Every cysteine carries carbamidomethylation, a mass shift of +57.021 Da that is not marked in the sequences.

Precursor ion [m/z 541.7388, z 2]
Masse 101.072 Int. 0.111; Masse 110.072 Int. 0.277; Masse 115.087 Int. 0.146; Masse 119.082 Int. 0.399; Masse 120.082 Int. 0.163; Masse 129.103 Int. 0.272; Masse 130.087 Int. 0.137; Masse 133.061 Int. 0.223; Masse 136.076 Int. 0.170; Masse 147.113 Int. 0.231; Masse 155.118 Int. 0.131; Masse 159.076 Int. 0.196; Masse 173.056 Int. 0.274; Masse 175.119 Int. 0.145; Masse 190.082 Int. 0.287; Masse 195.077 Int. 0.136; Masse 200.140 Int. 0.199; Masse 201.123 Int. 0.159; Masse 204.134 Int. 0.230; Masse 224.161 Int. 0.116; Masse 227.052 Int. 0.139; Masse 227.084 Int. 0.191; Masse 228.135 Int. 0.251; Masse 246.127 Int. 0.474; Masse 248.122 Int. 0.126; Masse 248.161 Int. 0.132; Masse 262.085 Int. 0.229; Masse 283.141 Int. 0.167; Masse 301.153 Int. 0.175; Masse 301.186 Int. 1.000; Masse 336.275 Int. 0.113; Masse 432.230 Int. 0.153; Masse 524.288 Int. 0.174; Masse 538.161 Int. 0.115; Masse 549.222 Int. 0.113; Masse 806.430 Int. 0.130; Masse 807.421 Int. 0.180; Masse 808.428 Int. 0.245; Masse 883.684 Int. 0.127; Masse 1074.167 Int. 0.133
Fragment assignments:
301.186  y3
129.103  y1-H2O
147.113  y1
204.134  y2
262.085  b2
432.230  y4
130.087  y1-NH3
538.161  b4
Putative peptide: TCM(+15.99)ELMPGK
ID confidence: secure
Modified residues: oxidation on M3; Mass error: +2.2 ppm; Matched intensity: 28%; Cleavages seen: 6 of 8

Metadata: Proteolysis was carried out with trypsin. For these measurements the instrument was Q Exactive HF and fragmentation was done by HCD.